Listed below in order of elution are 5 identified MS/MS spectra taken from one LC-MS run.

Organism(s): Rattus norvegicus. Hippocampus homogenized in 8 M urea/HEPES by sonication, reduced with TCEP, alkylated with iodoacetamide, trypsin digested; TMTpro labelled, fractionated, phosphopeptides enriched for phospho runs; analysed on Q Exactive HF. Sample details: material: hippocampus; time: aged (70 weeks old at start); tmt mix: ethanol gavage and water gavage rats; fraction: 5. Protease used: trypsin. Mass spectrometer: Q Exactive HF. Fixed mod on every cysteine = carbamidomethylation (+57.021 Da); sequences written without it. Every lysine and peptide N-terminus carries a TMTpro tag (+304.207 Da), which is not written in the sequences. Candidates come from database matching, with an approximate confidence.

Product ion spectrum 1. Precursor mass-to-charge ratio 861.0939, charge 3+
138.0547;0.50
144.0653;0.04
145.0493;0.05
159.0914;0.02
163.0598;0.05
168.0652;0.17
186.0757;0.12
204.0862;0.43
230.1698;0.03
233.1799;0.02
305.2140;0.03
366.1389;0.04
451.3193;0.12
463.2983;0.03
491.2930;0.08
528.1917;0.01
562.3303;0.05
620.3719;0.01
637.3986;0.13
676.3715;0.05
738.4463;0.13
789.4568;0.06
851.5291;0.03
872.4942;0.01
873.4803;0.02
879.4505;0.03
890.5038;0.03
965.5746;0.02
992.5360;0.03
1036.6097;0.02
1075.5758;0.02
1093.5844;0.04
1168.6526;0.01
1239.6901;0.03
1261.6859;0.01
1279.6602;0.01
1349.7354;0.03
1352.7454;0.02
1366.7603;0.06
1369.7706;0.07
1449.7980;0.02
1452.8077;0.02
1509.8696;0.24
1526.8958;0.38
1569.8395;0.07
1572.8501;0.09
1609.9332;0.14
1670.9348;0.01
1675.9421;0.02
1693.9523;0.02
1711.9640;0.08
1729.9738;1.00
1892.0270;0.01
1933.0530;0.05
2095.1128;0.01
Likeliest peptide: WAN[Glycan:HexNAc2Hex4]ITWK, high
Intensity explained: 74%
Protein: Neurofascin (Nfasc, P97685)
Neutral mass: 2580.260 Da
Interpreted peaks: y1 at 451.32; y2 at 637.40; y3 at 738.45; y4 at 851.53; y5 at 965.57; y6 at 1036.61; b1 at 491.29; b2 at 562.33; b3 at 676.37; b4 at 789.46; b5 at 890.50; y2-NH3 at 620.37; b5-H2O at 872.49; b5-NH3 at 873.48; a1 at 463.30; oxonium HexNAc fragment at 138.05; oxonium HexNAc fragment at 144.07; oxonium HexNAc-2H2O at 168.07; oxonium HexNAc-H2O at 186.08; oxonium HexNAc at 204.09; oxonium HexHexNAc at 366.14; oxonium Hex2HexNAc at 528.19; Y0 at 1526.90; Y1 at 1729.97; Y2 at 1933.05; Y3 at 2095.11; immonium W at 159.09; intact tag at 305.21

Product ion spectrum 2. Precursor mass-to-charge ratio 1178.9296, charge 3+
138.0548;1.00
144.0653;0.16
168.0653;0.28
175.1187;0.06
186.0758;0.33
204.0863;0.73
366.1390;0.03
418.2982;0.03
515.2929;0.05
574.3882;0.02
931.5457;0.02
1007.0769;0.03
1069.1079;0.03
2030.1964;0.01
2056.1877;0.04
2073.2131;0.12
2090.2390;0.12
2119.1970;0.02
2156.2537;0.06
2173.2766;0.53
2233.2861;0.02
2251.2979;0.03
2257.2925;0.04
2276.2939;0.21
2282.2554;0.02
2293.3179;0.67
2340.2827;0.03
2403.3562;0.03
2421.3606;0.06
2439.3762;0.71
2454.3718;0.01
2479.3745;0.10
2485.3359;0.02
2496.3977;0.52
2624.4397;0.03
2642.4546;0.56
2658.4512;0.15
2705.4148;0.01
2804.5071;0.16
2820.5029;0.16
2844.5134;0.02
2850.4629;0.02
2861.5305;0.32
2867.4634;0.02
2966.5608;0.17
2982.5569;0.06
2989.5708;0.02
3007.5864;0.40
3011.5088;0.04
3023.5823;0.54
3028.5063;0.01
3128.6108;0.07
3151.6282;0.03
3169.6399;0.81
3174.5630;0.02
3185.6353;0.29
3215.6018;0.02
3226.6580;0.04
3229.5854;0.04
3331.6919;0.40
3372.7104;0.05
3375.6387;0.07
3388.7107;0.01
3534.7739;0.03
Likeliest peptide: LGVTN[Glycan:HexNAc4Hex3Fuc1]ASLVLFRPGSVR, high
Intensity explained: 53%
Protein: Limbic system-associated membrane protein (Lsamp, Q62813)
Neutral mass: 3533.767 Da
Interpreted peaks: y1 at 175.12; y5 at 515.29; y8 at 931.55; b1 at 418.30; b3 at 574.39; oxonium HexNAc fragment at 138.05; oxonium HexNAc fragment at 144.07; oxonium HexNAc-2H2O at 168.07; oxonium HexNAc-H2O at 186.08; oxonium HexNAc at 204.09; oxonium HexHexNAc at 366.14; Y0 at 2090.24; Y1 at 2293.32; Y1+Fuc at 2439.38; Y2 at 2496.40; Y2+Fuc at 2642.45; Y3 at 2658.45; Y4 at 2820.50; Y5 at 2982.56; parent at 3534.77

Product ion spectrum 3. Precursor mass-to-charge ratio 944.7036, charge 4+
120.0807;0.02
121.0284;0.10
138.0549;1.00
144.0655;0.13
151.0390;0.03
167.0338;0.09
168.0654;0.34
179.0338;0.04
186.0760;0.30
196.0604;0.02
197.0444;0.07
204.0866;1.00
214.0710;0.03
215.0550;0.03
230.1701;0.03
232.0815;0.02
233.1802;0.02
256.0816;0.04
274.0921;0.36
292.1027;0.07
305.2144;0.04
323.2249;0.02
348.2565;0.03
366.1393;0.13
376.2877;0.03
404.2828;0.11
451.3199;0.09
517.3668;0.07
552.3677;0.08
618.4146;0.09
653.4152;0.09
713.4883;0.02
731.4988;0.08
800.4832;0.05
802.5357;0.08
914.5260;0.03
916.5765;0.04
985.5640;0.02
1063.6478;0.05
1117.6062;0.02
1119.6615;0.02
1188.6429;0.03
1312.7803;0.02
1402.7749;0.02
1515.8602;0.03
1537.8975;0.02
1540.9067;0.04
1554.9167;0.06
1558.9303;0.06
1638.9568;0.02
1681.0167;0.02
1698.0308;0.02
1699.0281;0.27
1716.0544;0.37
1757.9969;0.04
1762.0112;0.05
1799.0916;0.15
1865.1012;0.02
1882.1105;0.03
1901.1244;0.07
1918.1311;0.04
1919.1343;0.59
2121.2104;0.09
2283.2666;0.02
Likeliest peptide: VLTLANFTTK plus an N-glycan near 2060 Da; its composition is open, high
Neutral mass: 3774.785 Da
Interpreted peaks: y1 at 451.32; y2 at 552.37; y3 at 653.42; y4 at 800.48; y5 at 914.53; y6 at 985.56; y9 at 1312.78; b1 at 404.28; b2 at 517.37; b3 at 618.41; b4 at 731.50; b5 at 802.54; b6 at 916.58; b7 at 1063.65; b4-H2O at 713.49; a1 at 376.29; oxonium HexNAc fragment at 138.05; oxonium HexNAc fragment at 144.07; oxonium HexNAc-2H2O at 168.07; oxonium HexNAc-H2O at 186.08; oxonium HexNAc at 204.09; oxonium NeuAc-H2O at 274.09; oxonium NeuAc at 292.10; oxonium HexHexNAc at 366.14; Y0 at 1716.05; Y1 at 1919.13; immonium F at 120.08; intact tag at 305.21

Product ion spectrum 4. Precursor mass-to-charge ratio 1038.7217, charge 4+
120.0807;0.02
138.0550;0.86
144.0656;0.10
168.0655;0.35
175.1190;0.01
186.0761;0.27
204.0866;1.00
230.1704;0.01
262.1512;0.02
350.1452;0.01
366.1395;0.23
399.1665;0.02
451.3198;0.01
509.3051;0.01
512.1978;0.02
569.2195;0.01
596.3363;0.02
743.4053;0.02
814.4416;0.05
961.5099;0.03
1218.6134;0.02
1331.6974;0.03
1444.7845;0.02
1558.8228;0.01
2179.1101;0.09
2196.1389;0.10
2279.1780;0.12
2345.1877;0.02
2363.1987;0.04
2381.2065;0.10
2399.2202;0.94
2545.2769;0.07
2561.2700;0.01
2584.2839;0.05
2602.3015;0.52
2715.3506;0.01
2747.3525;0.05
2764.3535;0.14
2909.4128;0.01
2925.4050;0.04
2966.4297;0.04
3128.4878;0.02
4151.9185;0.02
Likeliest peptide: GFSFAFEQLLNYNVSR plus an N-glycan near 1956 Da; its composition is open, high
Neutral mass: 4150.858 Da
Interpreted peaks: y1 at 175.12; y2 at 262.15; b2 at 509.31; b3 at 596.34; b4 at 743.41; b5 at 814.44; b6 at 961.51; b8 at 1218.61; b9 at 1331.70; b10 at 1444.78; b11 at 1558.82; oxonium HexNAc fragment at 138.06; oxonium HexNAc fragment at 144.07; oxonium HexNAc-2H2O at 168.07; oxonium HexNAc-H2O at 186.08; oxonium HexNAc at 204.09; oxonium HexHexNAc at 366.14; oxonium HexHexNAcFuc at 512.20; Y0 at 2196.14; Y1 at 2399.22; Y1+Fuc at 2545.28; Y2 at 2602.30; Y3 at 2764.35; immonium F at 120.08

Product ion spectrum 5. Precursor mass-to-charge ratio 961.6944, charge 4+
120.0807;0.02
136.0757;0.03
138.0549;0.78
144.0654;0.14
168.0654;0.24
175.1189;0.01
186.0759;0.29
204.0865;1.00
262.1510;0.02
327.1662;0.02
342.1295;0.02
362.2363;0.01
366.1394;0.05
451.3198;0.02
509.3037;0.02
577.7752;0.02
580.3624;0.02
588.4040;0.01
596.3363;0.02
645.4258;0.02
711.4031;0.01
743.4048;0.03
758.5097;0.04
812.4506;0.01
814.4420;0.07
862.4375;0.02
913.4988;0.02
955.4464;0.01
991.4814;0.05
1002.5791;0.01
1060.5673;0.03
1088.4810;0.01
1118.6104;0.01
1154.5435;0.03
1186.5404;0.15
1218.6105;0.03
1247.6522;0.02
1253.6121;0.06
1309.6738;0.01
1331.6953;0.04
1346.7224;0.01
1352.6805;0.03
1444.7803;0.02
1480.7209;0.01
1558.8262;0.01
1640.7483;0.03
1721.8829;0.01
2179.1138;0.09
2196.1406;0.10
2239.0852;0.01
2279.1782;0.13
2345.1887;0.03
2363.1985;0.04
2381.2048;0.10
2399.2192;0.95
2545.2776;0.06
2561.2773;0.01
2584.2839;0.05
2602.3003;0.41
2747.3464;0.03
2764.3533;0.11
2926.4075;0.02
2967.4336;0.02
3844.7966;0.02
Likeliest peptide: GFSFAFEQLLNYN[Glycan:HexNAc5Hex3Fuc1]VSR, high
Intensity explained: 78%
Protein: Calcium voltage-gated channel auxiliary subunit alpha2delta 1 (Cacna2d1, A0A0G2K8L7)
Neutral mass: 3842.748 Da
Interpreted peaks: y1 at 175.12; y2 at 262.15; b1 at 362.24; b2 at 509.30; b3 at 596.34; b4 at 743.40; b5 at 814.44; b8 at 1218.61; b9 at 1331.70; b10 at 1444.78; b11 at 1558.83; b12 at 1721.88; oxonium HexNAc fragment at 138.05; oxonium HexNAc fragment at 144.07; oxonium HexNAc-2H2O at 168.07; oxonium HexNAc-H2O at 186.08; oxonium HexNAc at 204.09; oxonium HexHexNAc at 366.14; Y0 at 2196.14; Y1 at 2399.22; Y1+Fuc at 2545.28; Y2 at 2602.30; Y3 at 2764.35; Y4 at 2926.41; immonium F at 120.08; immonium Y at 136.08